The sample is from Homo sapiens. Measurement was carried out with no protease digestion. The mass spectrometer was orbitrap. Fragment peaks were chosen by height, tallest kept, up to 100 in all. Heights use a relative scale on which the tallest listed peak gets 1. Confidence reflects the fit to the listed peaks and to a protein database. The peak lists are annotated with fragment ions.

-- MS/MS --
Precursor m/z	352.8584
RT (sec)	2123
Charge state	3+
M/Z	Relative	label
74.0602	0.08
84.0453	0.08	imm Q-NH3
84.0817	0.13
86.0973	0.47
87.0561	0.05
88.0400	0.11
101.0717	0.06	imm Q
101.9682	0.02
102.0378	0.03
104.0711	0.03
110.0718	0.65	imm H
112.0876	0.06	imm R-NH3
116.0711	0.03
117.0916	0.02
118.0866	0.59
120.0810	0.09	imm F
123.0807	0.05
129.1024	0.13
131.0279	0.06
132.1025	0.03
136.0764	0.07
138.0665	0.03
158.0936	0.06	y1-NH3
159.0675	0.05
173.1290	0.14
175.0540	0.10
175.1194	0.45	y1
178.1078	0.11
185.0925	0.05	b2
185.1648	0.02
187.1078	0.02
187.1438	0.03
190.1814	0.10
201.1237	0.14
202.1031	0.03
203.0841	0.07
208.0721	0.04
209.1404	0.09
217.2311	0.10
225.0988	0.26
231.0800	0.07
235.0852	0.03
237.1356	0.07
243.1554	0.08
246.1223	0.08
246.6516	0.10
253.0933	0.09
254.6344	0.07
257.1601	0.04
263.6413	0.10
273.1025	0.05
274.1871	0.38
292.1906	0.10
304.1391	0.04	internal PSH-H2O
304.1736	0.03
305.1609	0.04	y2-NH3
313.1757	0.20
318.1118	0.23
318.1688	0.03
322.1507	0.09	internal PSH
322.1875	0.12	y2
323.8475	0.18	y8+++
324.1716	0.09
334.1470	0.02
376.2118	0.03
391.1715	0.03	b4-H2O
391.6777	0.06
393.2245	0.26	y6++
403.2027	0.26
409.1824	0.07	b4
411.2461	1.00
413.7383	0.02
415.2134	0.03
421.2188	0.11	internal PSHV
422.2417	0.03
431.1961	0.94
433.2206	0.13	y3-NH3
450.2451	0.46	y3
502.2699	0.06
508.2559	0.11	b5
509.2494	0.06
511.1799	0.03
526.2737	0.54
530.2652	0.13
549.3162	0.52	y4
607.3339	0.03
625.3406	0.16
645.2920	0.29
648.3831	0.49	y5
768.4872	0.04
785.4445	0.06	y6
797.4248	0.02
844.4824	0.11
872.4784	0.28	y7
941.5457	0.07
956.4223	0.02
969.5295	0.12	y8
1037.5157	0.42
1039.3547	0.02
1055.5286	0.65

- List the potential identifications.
  SPSHVVQFR
Confidence in the match: very strong, 99%
Next best: -